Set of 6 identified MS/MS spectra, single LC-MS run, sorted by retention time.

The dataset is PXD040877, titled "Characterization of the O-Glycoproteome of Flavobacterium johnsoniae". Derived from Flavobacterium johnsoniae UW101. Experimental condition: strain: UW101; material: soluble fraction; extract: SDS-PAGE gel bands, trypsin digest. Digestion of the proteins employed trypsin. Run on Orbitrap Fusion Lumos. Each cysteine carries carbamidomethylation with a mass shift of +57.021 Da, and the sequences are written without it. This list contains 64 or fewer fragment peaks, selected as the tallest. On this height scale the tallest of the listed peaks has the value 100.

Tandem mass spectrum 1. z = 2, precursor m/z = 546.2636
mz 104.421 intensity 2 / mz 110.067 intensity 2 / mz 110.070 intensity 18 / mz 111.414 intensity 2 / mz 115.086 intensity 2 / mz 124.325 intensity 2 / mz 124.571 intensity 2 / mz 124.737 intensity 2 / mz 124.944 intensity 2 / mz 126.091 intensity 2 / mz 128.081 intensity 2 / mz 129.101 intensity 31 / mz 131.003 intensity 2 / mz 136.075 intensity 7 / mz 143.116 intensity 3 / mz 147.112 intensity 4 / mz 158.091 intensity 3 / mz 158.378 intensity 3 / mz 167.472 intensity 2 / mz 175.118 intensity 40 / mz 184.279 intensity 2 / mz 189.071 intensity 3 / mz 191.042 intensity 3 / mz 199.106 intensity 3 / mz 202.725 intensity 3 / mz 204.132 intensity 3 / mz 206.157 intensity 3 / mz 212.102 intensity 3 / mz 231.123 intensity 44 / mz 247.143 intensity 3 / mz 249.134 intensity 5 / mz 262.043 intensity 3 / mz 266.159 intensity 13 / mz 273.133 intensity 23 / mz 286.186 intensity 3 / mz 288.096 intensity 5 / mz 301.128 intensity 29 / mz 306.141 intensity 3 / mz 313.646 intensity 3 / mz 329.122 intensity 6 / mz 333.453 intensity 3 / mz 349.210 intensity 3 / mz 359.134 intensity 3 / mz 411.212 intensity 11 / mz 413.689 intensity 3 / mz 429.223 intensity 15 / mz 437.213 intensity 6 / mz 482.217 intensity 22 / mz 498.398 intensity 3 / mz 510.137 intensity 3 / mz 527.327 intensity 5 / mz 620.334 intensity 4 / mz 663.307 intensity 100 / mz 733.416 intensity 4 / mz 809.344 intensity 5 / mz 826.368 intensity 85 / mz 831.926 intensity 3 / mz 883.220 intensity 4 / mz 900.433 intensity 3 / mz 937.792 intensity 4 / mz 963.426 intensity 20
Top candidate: KHYPEFDR
Conf.: 99%
Explained peaks:
* 663.31 = y5
* 826.37 = y6
* 175.12 = y1
* 301.13 = int. HY
* 273.13 = int. HY-CO
* 482.22 = y7^2
* 963.43 = y7
* 110.07 = immonium H
* 429.22 = b3
* 266.16 = b2
* 411.21 = b3-H2O
* 136.08 = immonium Y
* 437.21 = y3
* 249.13 = b2-NH3
* 809.34 = y6-NH3
* 413.69 = y6^2
* 158.09 = y1-NH3

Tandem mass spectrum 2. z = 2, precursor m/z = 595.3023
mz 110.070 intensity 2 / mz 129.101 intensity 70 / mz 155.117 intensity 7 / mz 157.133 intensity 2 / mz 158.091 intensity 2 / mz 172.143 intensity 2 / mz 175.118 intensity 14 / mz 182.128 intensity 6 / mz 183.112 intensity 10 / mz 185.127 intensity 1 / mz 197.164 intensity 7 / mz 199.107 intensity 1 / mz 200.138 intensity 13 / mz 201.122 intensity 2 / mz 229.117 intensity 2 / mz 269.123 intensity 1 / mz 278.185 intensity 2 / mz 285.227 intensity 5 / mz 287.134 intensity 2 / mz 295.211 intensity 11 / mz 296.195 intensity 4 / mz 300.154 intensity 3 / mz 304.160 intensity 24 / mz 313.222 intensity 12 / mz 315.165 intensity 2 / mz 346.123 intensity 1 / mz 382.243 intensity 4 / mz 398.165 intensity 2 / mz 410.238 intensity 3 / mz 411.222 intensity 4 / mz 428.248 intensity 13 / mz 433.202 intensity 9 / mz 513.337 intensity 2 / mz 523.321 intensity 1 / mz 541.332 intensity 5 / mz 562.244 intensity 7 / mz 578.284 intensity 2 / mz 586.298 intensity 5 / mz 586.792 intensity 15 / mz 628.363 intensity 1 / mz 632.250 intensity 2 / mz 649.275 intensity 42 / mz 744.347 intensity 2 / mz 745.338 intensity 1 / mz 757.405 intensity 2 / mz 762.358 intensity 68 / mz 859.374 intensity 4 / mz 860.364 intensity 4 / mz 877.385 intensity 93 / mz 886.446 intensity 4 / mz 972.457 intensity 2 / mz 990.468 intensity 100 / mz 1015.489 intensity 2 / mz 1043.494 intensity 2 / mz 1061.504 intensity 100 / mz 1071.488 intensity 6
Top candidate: KAIDLSEEER
Conf.: 99%
Explained peaks:
* 1061.50 = y9
* 990.47 = y8
* 877.39 = y7
* 762.36 = y6
* 649.28 = y5
* 304.16 = y2
* 586.79 = p-NH3^2
* 175.12 = y1
* 200.14 = b2
* 428.25 = b4
* 313.22 = b3
* 295.21 = b3-H2O
* 183.11 = b2-NH3
* 433.20 = y3
* 562.24 = y4
* 182.13 = b2-H2O
* 541.33 = b5
* 586.30 = p-H2O^2
* 285.23 = a3
* 886.45 = b8
* 411.22 = b4-NH3
* 860.36 = y7-NH3
* 296.20 = b3-NH3
* 859.37 = y7-H2O
* 300.15 = int. AID
* 410.24 = b4-H2O
* 1043.49 = y9-H2O
* 972.46 = y8-H2O
* 513.34 = a5
* 157.13 = int. AI-CO
* 744.35 = y6-H2O
* 229.12 = int. ID
* 632.25 = y5-NH3
* 1015.49 = b9
* 757.41 = b7
* 158.09 = y1-NH3
* 287.13 = y2-NH3
* 172.14 = a2
* 201.12 = int. LS
* 745.34 = y6-NH3
* 346.12 = int. SEE
* 628.36 = b6
* 185.13 = int. AI
* 523.32 = b5-H2O

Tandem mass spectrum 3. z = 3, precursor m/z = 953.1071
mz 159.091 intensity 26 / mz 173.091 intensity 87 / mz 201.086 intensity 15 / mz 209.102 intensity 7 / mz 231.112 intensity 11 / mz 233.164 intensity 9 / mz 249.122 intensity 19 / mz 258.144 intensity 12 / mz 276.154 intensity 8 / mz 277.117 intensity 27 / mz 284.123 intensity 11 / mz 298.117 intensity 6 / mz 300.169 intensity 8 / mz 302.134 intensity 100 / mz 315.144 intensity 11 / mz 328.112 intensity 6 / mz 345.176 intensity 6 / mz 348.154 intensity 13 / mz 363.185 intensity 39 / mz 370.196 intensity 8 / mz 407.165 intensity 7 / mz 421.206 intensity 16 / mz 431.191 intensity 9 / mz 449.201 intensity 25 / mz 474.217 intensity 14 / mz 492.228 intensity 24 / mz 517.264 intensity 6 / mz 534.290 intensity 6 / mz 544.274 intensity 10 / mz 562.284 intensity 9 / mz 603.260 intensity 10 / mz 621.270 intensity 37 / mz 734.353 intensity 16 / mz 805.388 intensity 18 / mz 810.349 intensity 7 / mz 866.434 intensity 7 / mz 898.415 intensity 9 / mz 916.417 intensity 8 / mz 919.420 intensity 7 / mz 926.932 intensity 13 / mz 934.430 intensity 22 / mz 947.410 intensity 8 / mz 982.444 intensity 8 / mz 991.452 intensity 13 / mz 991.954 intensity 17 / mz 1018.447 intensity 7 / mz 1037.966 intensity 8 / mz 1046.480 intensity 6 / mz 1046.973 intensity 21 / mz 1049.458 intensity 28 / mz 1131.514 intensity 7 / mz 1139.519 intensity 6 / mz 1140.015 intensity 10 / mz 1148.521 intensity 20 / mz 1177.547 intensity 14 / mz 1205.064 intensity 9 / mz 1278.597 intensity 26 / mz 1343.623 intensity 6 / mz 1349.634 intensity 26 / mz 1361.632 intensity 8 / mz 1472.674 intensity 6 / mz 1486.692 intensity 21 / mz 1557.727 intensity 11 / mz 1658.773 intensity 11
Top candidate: TAEFLWQEGHTAHATKDEAIEESEK
Conf.: 99%
Explained peaks:
* 302.13 = b3
* 173.09 = b2
* 363.19 = y3
* 621.27 = y5
* 1049.46 = y9
* 277.12 = int. EF
* 1278.60 = y11
* 1349.63 = y12
* 159.09 = immonium W
* 449.20 = b4
* 492.23 = y4
* 934.43 = y8
* 1046.97 = y19-NH3^2
* 1486.69 = y13
* 1148.52 = y20^2
* 249.12 = int. EF-CO
* 805.39 = y7
* 991.95 = y18^2 13C
* 421.21 = a4
* 734.35 = y6
* 201.09 = int. AE
* 1177.55 = y10
* 474.22 = y4-H2O
* 348.15 = int. AEF
* 926.93 = y17^2
* 991.45 = y18^2
* 258.14 = y2-H2O
* 284.12 = b3-H2O
* 315.14 = int. WQ
* 1557.73 = y14
* 1658.77 = y15
* 603.26 = y5-H2O
* 544.27 = b5-H2O
* 1140.02 = y20-NH3^2
* 431.19 = b4-H2O
* 562.28 = b5
* 1205.06 = y21^2
* 898.42 = y16^2
* 300.17 = int. LW
* 276.15 = y2
* 916.42 = y8-H2O
* 982.44 = y18-H2O^2
* 1018.45 = b18-NH3^2
* 209.10 = int. AH
* 919.42 = y24^3
* 345.18 = y3-H2O
* 1046.48 = y19-H2O^2
* 1139.52 = y20-H2O^2
* 534.29 = a5

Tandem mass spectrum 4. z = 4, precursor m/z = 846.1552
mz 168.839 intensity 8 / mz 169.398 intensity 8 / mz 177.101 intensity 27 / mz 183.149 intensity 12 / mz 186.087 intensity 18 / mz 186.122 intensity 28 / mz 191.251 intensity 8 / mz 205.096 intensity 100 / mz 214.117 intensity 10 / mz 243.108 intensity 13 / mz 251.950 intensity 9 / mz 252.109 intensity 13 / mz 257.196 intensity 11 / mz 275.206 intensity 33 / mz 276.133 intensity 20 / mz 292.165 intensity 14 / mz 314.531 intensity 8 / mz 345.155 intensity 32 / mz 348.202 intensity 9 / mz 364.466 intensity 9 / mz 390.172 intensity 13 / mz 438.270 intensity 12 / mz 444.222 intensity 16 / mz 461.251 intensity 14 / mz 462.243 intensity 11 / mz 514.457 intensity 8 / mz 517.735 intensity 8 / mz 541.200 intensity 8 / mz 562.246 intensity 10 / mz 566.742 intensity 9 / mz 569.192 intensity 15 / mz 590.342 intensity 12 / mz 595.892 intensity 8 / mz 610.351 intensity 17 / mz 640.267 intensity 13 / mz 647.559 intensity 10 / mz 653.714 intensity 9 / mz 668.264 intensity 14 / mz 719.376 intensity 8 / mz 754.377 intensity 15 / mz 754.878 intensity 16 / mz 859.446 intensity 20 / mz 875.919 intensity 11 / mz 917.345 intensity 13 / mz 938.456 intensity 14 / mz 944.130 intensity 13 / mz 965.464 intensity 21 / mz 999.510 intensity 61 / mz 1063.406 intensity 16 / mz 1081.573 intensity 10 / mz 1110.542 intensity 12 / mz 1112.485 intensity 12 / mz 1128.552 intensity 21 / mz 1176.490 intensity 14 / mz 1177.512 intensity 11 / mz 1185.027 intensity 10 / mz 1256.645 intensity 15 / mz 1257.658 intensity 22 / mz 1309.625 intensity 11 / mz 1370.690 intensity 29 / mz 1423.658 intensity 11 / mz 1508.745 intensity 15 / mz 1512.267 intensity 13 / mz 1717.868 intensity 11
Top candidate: FGANVSDNDHVM[+15.9949]TFLPLHNKEPYETAYKK
Conf.: 90%
Explained peaks:
* 205.10 = b2
* 999.51 = y8
* 275.21 = y2
* 1370.69 = y11
* 177.10 = a2
* 1257.66 = y10 13C
* 1128.55 = y9
* 859.45 = y14^2
* 276.13 = b3
* 610.35 = y5
* 754.88 = y12^2 13C
* 754.38 = y12^2
* 1256.65 = y10
* 243.11 = int. GAN
* 390.17 = b4
* 590.34 = int. PLHNK
* 1110.54 = y9-H2O
* 438.27 = y3
* 257.20 = y2-H2O
* 1717.87 = y14
* 462.24 = int. PLHN
* 562.25 = int. PYETA
* 348.20 = int. PLH
* 719.38 = int. PLHNKE

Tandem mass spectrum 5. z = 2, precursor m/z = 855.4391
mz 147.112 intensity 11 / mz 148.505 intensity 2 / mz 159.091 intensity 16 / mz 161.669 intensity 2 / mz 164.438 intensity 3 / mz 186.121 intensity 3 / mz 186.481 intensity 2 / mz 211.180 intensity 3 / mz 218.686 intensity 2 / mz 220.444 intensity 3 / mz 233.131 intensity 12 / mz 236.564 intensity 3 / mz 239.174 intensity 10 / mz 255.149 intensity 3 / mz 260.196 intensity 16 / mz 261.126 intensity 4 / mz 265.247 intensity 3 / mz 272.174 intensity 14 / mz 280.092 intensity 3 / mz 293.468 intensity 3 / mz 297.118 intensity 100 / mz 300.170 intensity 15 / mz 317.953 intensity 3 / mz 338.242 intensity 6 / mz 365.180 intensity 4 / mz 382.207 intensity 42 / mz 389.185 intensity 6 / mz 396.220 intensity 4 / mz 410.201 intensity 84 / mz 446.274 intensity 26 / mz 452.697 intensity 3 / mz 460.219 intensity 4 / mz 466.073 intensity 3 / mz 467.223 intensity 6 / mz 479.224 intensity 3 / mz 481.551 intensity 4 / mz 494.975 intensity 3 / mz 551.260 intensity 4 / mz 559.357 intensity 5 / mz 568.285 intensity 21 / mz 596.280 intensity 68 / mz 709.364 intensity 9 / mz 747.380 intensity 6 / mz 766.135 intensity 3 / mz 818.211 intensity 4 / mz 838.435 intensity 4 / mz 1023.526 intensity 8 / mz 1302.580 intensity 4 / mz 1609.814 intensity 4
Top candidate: M[+15.9949]IQAQVYIDKDELK
Conf.: 90%
Explained peaks:
* 260.20 = y2
* 233.13 = a2
* 147.11 = y1
* 1023.53 = y8
* 389.19 = b3
* 747.38 = y6
* 261.13 = b2
* 396.22 = b4-CH4SO
* 460.22 = b4

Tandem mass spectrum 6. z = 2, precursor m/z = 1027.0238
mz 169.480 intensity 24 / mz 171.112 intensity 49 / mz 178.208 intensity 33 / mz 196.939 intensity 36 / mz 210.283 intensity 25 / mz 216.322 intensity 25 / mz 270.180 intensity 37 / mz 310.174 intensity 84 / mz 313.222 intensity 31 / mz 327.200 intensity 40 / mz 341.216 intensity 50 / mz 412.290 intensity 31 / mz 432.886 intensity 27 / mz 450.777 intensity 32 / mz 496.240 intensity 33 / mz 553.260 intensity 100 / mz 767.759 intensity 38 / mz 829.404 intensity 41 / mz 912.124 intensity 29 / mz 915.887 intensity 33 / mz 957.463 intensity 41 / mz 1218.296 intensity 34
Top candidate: VAVGLLDNGKEQYIGGEYK
Conf.: 90%
Explained peaks:
* 553.26 = y5
* 310.17 = y2
* 341.22 = int. AVGL
* 171.11 = b2
* 829.40 = y7
* 957.46 = y8
* 327.20 = b4
* 270.18 = b3
* 496.24 = y4